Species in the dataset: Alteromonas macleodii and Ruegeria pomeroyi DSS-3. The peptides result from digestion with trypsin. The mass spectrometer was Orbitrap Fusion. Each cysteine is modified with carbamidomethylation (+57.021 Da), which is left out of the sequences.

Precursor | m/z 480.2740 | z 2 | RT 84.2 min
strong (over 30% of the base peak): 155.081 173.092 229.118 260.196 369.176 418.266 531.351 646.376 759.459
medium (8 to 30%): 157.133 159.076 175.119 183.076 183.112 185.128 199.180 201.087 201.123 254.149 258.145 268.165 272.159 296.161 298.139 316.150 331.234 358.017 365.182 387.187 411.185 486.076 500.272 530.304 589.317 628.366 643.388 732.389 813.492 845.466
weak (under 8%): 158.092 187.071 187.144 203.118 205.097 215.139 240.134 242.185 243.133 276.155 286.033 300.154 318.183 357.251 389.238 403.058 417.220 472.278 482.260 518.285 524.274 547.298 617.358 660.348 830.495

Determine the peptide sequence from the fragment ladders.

Charge 2+ and m/z 480.2740 put the neutral mass of the precursor at 958.533 Da.

With water plus a proton (19.018) as the starting point, the y ladder from the C-terminus reads:
y2 260.196: +241.178 = a gap that could be K + L/I
y3 331.234: +71.038 = A
y4 418.266: +87.032 = S
y5 531.351: +113.085 = L/I
y6 646.376: +115.025 = D
y7 759.459: +113.083 = L/I
y8 830.495: +71.036 = A
Going from the last y ion to the whole peptide (MH+): 129.05 = E

Reading, N- to C-terminus: EALDLSA[241.178] (unresolved stretches are given as masses). Each L may be isoleucine.

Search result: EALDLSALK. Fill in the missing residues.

LK weighs 241.179, for the gap of 241.178.
The whole peptide comes to 958.534 Da, against 958.533 measured.

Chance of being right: 99%
Peak identities: 260.196 y2 +LK; 331.234 y3 +A; 418.266 y4 +S; 531.351 y5 +L; 646.376 y6 +D; 759.459 y7 +L; 830.495 y8 +A; 201.087 b2 +EA; 242.185 y2-H2O; 201.123 y4-NH3(2+); 628.366 y6-H2O; 183.076 b2-H2O; 296.161 b3-H2O; 411.185 b4-H2O; 524.274 b5-H2O; 173.092 a2; 157.133 int AL-CO; 159.076 int SA; 185.128 int AL; 229.118 int LD; 254.149 int LSA-H2O; 272.159 int LSA; 298.139 int DLS-H2O; 300.154 int ALD; 316.150 int DLS; 387.187 int DLSA
Likely co-fragmented peptide: FGILLQNR (2+, m/z 480.79): 175.119 y1; 205.097 b2; 318.183 b3; 417.220 y3; 530.304 y4; 643.388 y5; 813.492 y7